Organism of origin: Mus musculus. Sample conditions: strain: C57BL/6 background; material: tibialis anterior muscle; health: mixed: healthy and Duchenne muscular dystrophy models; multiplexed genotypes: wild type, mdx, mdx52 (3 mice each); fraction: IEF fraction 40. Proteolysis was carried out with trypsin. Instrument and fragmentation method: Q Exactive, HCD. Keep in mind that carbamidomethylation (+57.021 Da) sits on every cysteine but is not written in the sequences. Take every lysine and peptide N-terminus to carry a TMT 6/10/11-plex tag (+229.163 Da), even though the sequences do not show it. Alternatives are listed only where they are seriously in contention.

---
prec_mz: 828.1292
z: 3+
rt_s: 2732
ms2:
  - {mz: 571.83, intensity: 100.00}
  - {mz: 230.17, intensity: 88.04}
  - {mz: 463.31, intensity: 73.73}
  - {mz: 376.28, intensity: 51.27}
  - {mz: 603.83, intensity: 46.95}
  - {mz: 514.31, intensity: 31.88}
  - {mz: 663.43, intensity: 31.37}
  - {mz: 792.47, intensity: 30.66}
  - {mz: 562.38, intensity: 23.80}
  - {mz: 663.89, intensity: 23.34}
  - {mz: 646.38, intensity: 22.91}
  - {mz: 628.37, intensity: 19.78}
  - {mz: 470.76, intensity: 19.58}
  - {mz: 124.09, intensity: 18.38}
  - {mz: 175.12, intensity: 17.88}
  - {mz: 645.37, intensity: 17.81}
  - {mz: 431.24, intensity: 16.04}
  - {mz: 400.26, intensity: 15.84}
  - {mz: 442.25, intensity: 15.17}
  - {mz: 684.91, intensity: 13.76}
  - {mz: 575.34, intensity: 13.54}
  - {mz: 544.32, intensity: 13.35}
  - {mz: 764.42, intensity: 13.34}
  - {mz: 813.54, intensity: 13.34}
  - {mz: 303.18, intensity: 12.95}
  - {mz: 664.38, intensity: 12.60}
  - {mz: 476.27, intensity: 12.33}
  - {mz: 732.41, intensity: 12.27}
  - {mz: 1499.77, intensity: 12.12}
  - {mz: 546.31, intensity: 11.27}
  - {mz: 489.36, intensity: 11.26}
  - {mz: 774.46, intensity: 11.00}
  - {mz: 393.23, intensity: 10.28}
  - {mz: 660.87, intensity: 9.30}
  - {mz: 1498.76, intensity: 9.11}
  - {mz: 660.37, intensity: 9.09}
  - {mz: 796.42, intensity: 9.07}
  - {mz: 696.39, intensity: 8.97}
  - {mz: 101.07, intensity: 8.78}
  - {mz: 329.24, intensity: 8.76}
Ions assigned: 230.17 [intact tag], 376.28 [y_1], 463.31 [y_2], 546.31 [b_5^2+], 562.38 [y_3], 603.83 [b_6^2+], 660.37 [b_7^2+], 660.87 [b_7^2+ 13C], 663.43 [y_4], 696.39 [y_11^2+], 774.46 [y_5-H2O], 792.47 [y_5], 796.42 [b_10^2+]
Possible peptides:
1) KM[+15.9949]EIDDLASNVETVSK: very strong, 99%
Mods: oxidation on M2 | Calculated mass: 2481.3605 Da | Cleavages seen: 9 of 15 | Protein: Myosin-2 (Myh2, G3UW82) | Position in protein: 1232-1247 | Taxon: Mus musculus | Precursor neutral mass: 2481.366 Da